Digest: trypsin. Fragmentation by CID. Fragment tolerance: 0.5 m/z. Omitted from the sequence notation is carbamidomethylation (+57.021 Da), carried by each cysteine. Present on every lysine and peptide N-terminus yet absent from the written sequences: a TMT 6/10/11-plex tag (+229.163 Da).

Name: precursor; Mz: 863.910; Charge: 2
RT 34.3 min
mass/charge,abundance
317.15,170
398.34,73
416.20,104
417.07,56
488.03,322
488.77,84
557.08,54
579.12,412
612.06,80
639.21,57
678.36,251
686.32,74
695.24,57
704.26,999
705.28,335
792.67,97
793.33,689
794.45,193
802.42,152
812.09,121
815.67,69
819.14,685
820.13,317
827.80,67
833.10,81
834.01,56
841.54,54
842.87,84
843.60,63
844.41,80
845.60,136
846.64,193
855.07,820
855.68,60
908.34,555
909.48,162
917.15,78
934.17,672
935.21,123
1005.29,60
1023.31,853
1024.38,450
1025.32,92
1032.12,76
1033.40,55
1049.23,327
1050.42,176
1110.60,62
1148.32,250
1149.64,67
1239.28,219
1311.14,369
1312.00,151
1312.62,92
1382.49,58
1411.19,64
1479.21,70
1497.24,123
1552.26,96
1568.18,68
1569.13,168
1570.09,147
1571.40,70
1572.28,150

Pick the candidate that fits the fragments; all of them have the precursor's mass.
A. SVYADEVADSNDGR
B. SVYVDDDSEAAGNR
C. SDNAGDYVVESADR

B fits best. b and y ions with a match: 8 for A, 18 for B and 3 for C.

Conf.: 0.99
Assignments: {"704.26": "y7", "1023.31": "b7", "855.07": "p-H2O(2+)", "793.33": "b5", "819.14": "y8", "934.17": "y9", "908.34": "b6", "1024.38": "b7 iso1", "579.12": "b3", "1311.14": "y12", "705.28": "y7 iso1", "1049.23": "y10", "488.03": "y5", "820.13": "y8 iso1", "678.36": "b4", "1148.32": "y11", "1239.28": "b9", "794.45": "b5 iso1", "1050.42": "y10 iso1", "317.15": "b1", "909.48": "b6 iso1", "1312.00": "y12 iso1", "935.21": "y9 iso1", "416.20": "b2", "917.15": "y9-NH3", "1032.12": "y10-NH3", "686.32": "y7-H2O", "398.34": "b2-H2O", "1005.29": "b7-H2O"}